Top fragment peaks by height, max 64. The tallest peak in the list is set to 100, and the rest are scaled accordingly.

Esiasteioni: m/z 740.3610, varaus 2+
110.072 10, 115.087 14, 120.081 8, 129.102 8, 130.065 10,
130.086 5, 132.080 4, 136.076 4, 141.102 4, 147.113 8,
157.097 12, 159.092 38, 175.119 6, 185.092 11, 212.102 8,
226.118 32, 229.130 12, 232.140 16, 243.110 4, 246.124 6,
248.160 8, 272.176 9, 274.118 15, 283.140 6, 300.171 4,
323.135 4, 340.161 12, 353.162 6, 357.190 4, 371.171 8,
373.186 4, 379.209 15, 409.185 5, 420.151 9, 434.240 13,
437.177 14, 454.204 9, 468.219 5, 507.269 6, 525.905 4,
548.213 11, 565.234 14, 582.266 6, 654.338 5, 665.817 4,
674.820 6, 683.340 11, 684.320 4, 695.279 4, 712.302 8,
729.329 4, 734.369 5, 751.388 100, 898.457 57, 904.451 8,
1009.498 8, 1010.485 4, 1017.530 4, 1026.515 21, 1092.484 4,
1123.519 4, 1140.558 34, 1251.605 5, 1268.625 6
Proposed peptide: GGPQNQFPFQFGR 99%
Formula: C68H94N20O18; Backbone bonds with an ion: 11 of 12; Source protein: AT-rich interactive domain-containing protein 1A (ARID1A, O14497); Position in protein: 1449-1461; Organism: Homo sapiens; Precursor neutral mass: 1478.707 Da
Assigned peaks:
mz,ion
175.12,y1
232.14,y2
379.21,y3
507.27,y4
654.34,y5
751.39,y6
898.46,y7
1026.52,y8
1140.56,y9
1268.63,y10
683.34,y11(2+)
212.10,b3
340.16,b4
454.20,b5
582.27,b6
729.33,b7
734.37,y6-NH3
1009.50,y8-NH3
1123.52,y9-NH3
674.82,y11-NH3(2+)
323.14,b4-NH3
437.18,b5-NH3
565.23,b6-NH3
712.30,b7-NH3
226.12,PQ internal
243.11,QN internal
283.14,GPQ internal
373.19,QFP internal
468.22,PQNQ internal
120.08,F immonium

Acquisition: The biological material was derived from Homo sapiens. Fragmented using HCD.